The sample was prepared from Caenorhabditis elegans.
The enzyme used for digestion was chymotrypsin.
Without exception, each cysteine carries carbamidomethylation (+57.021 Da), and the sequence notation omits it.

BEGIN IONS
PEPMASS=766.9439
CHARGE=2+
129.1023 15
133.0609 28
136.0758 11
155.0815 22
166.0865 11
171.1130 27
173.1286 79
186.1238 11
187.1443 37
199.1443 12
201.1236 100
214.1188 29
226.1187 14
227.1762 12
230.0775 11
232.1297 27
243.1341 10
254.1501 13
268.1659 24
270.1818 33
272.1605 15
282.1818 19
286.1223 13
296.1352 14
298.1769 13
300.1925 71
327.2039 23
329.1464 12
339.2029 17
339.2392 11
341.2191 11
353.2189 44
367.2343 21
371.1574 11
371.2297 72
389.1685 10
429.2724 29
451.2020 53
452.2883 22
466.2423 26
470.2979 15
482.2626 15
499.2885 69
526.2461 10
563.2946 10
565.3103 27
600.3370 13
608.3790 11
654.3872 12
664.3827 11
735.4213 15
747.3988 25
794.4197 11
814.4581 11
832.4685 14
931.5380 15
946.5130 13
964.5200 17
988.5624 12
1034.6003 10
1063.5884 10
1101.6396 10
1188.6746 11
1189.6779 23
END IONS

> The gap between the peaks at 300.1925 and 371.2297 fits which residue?
Gap of 71.0372 observed, consistent with residue mass 71.0371 for alanine (A).

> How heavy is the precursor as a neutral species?
The m/z less the proton mass (1.00728), all multiplied by 2, is 1531.873 Da.

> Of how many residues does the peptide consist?
16 residues long.

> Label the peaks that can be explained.
133.0609 y1 +N, 232.1297 y2 +V, 499.2885 y5 +PGI, 600.3370 y6 +T, 794.4197 y8 +GH, 964.5200 y10 +GI, 1063.5884 y11 +V, 201.1236 b2 +TV, 300.1925 b3 +V, 371.2297 b4 +A, 470.2979 b5 +V, 1034.6003 b11, 1188.6746 b13 +PG, 214.1188 y2-H2O, 327.2039 y3-H2O, 482.2626 y5-NH3, 946.5130 y10-H2O, 282.1818 b3-H2O, 353.2189 b4-H2O, 452.2883 b5-H2O, 608.3790 b7-H2O, 173.1286 a2, 155.0815 int PG, 171.1130 int VA, 199.1443 int VV, 268.1659 int PGI, 270.1818 int VVA, 296.1352 int GHT, 367.2343 int PGIV

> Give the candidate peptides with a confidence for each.
TVVAVVGIGHTPGIVN
Probability: 0.99

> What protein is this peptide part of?
TraB domain-containing protein (CELE_F38A5.2, H2KZA2), residues 379 to 394.

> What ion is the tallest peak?
m/z 201.1236 represents b2, namely the first 2 residues (TV), charge 1+.